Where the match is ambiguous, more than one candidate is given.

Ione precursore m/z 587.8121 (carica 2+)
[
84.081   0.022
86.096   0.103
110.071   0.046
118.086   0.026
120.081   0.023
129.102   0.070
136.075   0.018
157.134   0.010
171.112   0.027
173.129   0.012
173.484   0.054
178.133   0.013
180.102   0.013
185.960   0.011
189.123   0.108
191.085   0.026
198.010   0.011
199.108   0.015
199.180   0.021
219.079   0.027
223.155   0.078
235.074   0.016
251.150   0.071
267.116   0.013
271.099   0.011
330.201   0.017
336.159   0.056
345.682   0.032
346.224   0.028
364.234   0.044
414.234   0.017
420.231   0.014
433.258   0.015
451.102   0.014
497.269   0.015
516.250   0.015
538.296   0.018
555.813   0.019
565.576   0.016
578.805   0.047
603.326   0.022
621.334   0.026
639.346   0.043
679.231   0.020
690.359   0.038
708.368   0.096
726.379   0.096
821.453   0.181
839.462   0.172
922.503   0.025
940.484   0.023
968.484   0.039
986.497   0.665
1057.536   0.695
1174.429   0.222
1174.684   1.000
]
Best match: HILSSTSLM(ox)AV, confident, 99%
Formula: C50H87N13O17S
Monoisotopic mass: 1173.6064 Da
Matched intensity: 61%
Bond coverage: 8 of 10
Taxon: Homo sapiens
Stretches of unproven order: H1-I2
Matched peaks:
1057.536 b10
986.497 b9
821.453 b8-H2O
839.462 b8
189.123 y2
86.096 immonium L/I
708.368 b7-H2O
726.379 b7
223.155 a2
251.150 b2
336.159 y3
578.805 precursor-H2O++
110.071 immonium H
364.234 b3
639.346 b6
968.484 b9-H2O
346.224 b3-H2O
219.079 int(M(ox)A)
171.112 y2-H2O
191.085 int(M(ox)A-CO)
118.086 y1
621.334 b6-H2O
922.503 b9-CH4SO
555.813 precursor-CH4SO++
538.296 b5
433.258 b4-H2O
420.231 b8++

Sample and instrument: The sample material stems from Homo sapiens. Sample details: run type: fraction series; strain: SK-N-MC expressing HLA-A*02:01; material: cells; health: Ewing sarcoma; treatment: untreated; extract: HLA class I peptides (bb7.2 immunoprecipitation); fraction: 4. The peptides were not produced by a protease digestion step. What were the spectra measured on? Orbitrap Fusion.